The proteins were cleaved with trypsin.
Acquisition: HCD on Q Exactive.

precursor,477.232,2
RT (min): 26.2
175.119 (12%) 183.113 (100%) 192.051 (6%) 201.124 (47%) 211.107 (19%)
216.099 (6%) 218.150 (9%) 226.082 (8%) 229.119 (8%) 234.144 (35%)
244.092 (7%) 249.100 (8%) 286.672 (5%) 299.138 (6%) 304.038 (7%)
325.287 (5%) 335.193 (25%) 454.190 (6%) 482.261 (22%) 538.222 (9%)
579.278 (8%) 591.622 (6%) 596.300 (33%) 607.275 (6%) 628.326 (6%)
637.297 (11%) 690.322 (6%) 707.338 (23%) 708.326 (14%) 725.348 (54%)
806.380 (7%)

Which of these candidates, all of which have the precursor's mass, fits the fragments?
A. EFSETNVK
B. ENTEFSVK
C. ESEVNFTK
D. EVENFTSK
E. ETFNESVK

(D)
Matched fragment ions of the b and y series: 0 for A, 1 for B, 0 for C, 6 for D and 0 for E.

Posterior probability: 99%
Peak labels:
234.144: y2
335.193: y3
482.261: y4
596.300: y5
725.348: y6
229.119: b2
579.278: y5-NH3
707.338: y6-H2O
708.326: y6-NH3
211.107: b2-H2O
454.190: b4-H2O
201.124: a2
216.099: internal EN-CO
226.082: internal EN-H2O
244.092: internal EN